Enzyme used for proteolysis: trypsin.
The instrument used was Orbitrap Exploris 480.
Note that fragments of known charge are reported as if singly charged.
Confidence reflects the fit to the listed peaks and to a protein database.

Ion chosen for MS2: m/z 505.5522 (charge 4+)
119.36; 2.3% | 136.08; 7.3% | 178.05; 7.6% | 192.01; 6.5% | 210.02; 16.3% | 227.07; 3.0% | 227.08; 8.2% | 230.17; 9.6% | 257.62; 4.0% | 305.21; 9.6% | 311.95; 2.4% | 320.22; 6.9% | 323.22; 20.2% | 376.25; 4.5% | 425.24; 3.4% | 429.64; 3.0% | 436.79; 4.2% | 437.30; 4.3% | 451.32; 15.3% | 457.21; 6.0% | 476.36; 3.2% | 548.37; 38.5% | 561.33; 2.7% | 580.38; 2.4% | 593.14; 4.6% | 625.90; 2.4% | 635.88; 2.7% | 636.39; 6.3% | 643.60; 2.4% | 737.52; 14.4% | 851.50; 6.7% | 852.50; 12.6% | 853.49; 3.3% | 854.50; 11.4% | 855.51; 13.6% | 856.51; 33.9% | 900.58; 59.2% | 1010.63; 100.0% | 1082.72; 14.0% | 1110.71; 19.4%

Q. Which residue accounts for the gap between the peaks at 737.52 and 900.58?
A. A gap of 163.06 fits tyrosine (Y), residue mass 163.06.

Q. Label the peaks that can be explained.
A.
m/z 451.32: y1
m/z 548.37: y2
m/z 737.52: b1
m/z 900.58: b2
m/z 1110.71: b4
m/z 635.88: b5 2+
m/z 1082.72: a4
m/z 136.08: imm. Y
m/z 305.21: intact tag

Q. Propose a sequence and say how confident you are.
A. [+304.2071]-K[+304.2071]YPIC[+57.0215]NSPK[+304.2071]
Confidence: 99%

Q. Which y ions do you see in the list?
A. y1 and y2.

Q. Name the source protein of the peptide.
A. Receptor-type tyrosine-protein phosphatase zeta (Ptprz1, Q62656), residues 52 to 60.

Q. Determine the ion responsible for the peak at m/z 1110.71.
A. The ion observed at m/z 1110.71 is b4. It represents the first 4 residues (KYPI), charge 1+.